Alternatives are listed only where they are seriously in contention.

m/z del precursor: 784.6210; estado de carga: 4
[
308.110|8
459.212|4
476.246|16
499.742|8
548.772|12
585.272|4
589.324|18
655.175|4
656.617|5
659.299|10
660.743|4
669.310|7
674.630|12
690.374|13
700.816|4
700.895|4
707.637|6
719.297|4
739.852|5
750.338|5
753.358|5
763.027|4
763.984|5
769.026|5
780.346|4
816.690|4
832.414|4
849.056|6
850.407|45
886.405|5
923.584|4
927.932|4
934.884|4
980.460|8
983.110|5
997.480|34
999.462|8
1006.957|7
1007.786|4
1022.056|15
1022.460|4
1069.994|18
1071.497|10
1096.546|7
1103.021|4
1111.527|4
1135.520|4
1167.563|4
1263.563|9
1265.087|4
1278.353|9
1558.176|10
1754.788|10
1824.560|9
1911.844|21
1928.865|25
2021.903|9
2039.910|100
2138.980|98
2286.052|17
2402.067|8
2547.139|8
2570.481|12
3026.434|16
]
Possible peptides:
1) ATTM[+15.9949]DRPEWITHNPSTGQVFC[+57.0215]TLTNNK [90%]
Mods: oxidation on M4 and carbamidomethylation on C21; Calculated mass: 3134.4550 Da; Residues whose order the peaks leave open: A1-S15, T24-K27
Interpreted peaks: [(476.246, "y4"), (589.324, "y5"), (690.374, "y6"), (850.407, "y7"), (997.480, "y8"), (1096.546, "y9"), (548.772, "y9(2+)"), (585.272, "b15(3+)"), (927.932, "b16(2+)"), (1911.844, "b17"), (2039.910, "b18"), (2138.980, "b19"), (1069.994, "b19(2+)"), (2286.052, "b20"), (2547.139, "b22"), (459.212, "y4-NH3"), (832.414, "y7-H2O"), (980.460, "y8-NH3"), (2021.903, "b18-H2O"), (1265.087, "b22-H2O(2+)")]

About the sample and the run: The digestion used trypsin. Source instrument: timsTOF Pro.